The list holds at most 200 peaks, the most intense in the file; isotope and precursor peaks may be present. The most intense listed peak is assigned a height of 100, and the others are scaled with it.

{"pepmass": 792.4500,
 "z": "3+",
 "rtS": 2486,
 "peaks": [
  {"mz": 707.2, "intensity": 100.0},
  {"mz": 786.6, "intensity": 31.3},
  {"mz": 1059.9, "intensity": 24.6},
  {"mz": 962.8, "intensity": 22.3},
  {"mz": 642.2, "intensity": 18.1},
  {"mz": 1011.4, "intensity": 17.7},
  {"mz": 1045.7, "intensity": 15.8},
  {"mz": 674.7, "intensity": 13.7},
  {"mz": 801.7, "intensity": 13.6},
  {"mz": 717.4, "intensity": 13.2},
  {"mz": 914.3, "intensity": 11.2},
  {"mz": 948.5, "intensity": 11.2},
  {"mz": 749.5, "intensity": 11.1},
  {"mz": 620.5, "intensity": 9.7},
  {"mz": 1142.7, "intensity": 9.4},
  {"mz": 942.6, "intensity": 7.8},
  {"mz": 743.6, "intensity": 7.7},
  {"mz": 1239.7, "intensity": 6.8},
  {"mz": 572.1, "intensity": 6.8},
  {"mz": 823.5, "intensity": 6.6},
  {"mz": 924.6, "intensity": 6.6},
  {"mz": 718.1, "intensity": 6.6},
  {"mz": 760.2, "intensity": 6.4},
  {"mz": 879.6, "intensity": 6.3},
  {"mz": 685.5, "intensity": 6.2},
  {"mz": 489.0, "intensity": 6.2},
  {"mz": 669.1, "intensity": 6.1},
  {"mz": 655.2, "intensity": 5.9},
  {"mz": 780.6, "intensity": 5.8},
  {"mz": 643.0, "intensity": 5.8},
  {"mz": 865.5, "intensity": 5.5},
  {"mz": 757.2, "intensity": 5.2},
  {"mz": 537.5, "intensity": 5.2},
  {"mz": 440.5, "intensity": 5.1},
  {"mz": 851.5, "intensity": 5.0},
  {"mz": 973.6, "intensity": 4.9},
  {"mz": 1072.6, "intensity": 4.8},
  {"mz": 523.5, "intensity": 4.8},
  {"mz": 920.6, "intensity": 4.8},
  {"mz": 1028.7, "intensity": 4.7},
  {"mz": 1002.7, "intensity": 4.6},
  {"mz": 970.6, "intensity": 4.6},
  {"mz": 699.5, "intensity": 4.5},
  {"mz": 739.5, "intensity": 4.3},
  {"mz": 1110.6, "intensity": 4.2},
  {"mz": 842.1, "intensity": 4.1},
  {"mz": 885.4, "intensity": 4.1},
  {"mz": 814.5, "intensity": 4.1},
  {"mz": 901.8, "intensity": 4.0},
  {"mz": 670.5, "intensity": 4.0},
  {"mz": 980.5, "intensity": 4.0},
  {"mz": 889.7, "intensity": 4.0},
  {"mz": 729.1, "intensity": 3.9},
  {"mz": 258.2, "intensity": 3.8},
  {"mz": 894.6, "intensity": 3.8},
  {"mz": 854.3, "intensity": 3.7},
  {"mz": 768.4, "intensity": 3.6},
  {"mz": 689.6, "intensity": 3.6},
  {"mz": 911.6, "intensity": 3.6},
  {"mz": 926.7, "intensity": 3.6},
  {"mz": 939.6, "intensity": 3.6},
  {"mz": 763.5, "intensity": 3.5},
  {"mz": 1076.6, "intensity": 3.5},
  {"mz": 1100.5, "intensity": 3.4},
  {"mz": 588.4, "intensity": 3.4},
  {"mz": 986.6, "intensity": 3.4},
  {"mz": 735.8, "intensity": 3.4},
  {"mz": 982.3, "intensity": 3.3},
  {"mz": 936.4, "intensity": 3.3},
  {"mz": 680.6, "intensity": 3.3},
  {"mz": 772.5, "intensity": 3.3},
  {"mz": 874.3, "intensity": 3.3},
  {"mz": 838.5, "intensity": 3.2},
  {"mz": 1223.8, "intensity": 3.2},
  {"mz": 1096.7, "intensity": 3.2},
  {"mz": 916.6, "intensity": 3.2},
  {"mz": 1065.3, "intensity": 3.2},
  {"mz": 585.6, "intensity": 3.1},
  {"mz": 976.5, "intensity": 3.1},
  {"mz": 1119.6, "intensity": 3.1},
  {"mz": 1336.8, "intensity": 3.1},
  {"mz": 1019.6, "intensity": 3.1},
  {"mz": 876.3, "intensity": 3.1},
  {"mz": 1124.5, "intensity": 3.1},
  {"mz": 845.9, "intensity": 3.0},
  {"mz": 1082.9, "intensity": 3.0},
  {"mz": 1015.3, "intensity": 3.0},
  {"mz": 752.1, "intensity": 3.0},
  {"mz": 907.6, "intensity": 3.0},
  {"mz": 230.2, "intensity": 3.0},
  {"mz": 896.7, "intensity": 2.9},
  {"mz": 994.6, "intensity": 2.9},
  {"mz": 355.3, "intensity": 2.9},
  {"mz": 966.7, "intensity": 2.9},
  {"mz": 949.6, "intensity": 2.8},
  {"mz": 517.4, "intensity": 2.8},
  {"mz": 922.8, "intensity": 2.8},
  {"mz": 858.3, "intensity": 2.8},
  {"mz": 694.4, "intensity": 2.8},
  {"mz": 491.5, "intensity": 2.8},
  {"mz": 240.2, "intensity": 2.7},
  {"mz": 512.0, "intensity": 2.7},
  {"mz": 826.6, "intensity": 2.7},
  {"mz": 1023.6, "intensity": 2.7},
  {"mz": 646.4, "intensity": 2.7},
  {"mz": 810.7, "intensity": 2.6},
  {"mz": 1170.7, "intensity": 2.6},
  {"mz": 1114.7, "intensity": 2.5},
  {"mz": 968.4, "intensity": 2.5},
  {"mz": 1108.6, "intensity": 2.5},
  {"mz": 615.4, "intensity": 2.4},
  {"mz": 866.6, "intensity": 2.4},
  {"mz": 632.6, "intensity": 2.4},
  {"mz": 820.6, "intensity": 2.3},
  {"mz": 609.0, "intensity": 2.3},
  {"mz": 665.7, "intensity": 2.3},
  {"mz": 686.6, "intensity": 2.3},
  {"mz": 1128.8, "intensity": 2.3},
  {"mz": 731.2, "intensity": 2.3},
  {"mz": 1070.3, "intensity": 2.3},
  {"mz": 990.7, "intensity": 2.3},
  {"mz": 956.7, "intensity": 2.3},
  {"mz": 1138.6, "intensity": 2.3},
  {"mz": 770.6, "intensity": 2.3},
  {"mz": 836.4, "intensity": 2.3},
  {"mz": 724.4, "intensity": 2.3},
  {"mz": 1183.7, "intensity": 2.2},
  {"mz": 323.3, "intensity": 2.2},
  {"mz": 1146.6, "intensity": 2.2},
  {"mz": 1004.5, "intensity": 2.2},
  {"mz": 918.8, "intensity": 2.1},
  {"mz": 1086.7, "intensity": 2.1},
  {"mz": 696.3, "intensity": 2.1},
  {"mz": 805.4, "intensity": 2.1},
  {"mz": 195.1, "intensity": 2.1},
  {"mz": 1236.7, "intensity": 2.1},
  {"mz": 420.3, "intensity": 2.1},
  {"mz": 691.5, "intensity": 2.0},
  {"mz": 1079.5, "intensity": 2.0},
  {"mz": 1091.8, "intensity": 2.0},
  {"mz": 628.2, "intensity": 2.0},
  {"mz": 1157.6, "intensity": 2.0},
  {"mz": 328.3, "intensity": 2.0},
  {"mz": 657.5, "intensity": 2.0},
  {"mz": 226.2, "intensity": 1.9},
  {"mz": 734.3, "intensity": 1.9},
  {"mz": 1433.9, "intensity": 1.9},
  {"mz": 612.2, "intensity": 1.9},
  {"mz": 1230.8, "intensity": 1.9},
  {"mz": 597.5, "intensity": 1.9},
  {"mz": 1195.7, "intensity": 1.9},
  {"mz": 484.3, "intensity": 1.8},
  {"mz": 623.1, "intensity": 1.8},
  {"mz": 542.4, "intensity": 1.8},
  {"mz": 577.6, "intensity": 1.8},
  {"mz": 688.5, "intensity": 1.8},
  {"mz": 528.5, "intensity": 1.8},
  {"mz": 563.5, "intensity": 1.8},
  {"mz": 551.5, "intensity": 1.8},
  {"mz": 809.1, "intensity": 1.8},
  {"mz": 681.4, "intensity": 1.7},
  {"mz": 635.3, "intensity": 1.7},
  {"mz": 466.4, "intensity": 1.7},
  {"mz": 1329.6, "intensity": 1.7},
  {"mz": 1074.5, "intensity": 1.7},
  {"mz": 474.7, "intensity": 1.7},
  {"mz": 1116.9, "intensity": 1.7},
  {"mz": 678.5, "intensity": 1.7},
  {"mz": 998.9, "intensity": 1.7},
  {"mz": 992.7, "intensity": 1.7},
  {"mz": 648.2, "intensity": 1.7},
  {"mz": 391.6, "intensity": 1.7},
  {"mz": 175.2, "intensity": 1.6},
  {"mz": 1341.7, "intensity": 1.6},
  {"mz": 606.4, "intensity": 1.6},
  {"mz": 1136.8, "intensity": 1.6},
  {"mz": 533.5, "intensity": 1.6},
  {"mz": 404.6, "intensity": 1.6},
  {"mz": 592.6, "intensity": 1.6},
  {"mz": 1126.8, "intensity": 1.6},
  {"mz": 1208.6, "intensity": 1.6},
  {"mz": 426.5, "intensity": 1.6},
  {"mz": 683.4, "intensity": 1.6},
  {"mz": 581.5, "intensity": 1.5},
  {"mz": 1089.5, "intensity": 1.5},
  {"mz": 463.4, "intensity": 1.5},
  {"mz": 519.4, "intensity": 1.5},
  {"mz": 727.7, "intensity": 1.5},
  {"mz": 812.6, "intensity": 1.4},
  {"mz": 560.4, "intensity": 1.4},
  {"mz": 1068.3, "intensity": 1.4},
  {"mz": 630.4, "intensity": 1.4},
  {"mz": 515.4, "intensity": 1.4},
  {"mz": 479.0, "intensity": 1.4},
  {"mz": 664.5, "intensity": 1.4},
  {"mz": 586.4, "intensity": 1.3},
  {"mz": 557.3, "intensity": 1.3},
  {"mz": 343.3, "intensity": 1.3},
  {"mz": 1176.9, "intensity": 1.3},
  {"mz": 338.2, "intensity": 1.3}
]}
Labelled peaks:
y8 851.5
y9 +P 948.5
y10 +P 1045.7
y11 +P 1142.7
y12 +P 1239.7
y12++ 620.5
y13 +P 1336.8
y14++ +P 717.4
y16++ +PA 801.7
y18++ +PK 914.3
y19++ +P 962.8
y19+++ 642.2
y20++ +P 1011.4
y20+++ 674.7
y21++ +P 1059.9
y21+++ 707.2
b2 +QE 258.2
b6 646.4
b9 +KPA 942.6
precursor-H2O+++ 786.6
y9 isotope 949.6
Top candidate: QEPPPPKPAPPPPPPPAAARPLR, probability 99%
Modifications: none
Formula: C111H175N31O27
Calculated mass: 2374.3274 Da
Explained intensity: 40%
Source protein: Troponin I, cardiac muscle (TNNI3, A0ABM5EI20)
Residues: 31-53
Species: Pogona vitticeps
Neutral mass: 2374.328 Da
Residues the ladder does not order: Q1-E2, P8-A9, P16-R23

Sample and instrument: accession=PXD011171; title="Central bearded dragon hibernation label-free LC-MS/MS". Organism of origin: Pogona vitticeps. Digestion: trypsin. The measurements were made on Orbitrap Fusion Lumos. MS2 resolution: low (0.5 m/z tolerance).